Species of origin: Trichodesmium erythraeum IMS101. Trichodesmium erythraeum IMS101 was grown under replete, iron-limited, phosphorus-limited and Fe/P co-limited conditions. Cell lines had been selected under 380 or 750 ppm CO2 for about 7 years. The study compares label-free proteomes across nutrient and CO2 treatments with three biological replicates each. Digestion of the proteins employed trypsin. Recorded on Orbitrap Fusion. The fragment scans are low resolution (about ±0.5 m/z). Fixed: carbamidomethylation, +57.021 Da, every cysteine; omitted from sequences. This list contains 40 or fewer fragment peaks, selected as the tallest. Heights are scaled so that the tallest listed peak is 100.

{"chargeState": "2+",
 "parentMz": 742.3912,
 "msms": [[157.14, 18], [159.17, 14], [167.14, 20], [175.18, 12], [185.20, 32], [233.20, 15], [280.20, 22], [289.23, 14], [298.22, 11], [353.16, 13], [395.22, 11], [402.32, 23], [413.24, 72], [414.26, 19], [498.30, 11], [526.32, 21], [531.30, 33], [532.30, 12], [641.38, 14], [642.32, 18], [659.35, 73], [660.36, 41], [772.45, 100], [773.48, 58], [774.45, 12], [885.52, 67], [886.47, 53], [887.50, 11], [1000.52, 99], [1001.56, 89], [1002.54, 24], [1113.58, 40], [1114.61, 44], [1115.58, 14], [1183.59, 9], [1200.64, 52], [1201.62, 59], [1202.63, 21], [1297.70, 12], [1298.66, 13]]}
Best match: DAPSLDLIQELNR - almost certain
PTMs: none
Elemental formula: C63H106N18O23
Monoisotopic mass: 1482.7678 Da
Error: +0.0 ppm
Share of listed intensity explained: 56%
Bond coverage: 11 of 12
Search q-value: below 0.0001
Annotation: 157.14 is y1-18, 159.17 is a2, 175.18 is y1, 289.23 is y2, 353.16 is b4-18, 402.32 is y3, 531.30 is y4, 532.30 is y4 M+1, 641.38 is y5-18, 642.32 is y5-17, 659.35 is y5, 660.36 is y5 M+1, 772.45 is y6, 773.48 is y6 M+1, 885.52 is y7, 1000.52 is y8, 1113.58 is y9, 1183.59 is y10-17, 1200.64 is y10, 1297.70 is y11